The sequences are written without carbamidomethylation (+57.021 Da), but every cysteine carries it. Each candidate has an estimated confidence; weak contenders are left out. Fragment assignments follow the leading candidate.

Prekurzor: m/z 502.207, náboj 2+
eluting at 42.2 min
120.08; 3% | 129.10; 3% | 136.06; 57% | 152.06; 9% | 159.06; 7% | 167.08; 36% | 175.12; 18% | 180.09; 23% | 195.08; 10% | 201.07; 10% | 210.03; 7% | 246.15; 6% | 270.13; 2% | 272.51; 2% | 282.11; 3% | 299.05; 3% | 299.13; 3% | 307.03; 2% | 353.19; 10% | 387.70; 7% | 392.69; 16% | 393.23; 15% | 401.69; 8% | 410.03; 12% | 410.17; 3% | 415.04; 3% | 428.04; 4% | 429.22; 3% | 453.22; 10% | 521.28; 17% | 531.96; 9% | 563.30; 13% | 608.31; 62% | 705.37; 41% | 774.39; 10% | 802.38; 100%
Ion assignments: 175.12 [y1]; 246.15 [y2]; 393.23 [y3]; 521.28 [y4]; 608.31 [y5]; 705.37 [y6]; 353.19 [y6²⁺]; 299.05 [b2]; 774.39 [y7-H3PO4]; 387.70 [y7-H3PO4²⁺]; 201.07 [b2-H3PO4]; 453.22 [prec-H3PO4²⁺]; 120.08 [F immonium]
Possible identities:
* MS(+79.97)PSQFAR, 99%
PTMs: phosphorylation on S2
Bonds covered: 6 of 7
Source protein: Protein PAT1 homolog 1 (PATL1, Q86TB9)
Protein's organism: Homo sapiens
Order not shown by the fragments: M1-S2

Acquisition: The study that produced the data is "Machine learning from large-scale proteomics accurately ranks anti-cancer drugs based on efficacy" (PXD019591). Organism of origin: Homo sapiens. Experimental condition: material: cancer cell line. The proteins had been digested by trypsin. MS used: Q Exactive Plus.